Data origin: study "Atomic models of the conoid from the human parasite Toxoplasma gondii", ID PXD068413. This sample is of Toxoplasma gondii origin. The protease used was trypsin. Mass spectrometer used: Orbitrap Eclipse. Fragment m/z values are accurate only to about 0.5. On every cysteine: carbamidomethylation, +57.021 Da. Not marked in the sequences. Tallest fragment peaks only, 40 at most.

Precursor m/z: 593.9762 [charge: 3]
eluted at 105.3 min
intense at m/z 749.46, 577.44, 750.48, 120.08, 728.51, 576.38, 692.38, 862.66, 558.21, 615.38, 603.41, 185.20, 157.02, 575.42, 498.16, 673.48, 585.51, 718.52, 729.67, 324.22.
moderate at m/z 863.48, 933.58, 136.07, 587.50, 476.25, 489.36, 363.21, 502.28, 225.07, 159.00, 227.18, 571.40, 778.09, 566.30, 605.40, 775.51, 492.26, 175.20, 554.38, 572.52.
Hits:
- FSDAALLEALGDTLSTR (prob. 99%)
Modified residues: none | Molecular formula: C77H126N20O28 | Monoisotopic mass: 1778.9050 Da | Error: +1.0 ppm | Backbone bonds with an ion: 11 of 16 | Neutral mass: 1778.907 Da | Residues the ladder does not order: F1-A5, S15-T16
Peak annotations:
120.08  F immonium
175.20  y1
363.21  y3
476.25  y4
492.26  b5
577.44  y5
605.40  b6
692.38  y6
718.52  b7
749.46  y7
750.48  y7 isotope
862.66  y8
863.48  y8 isotope
933.58  y9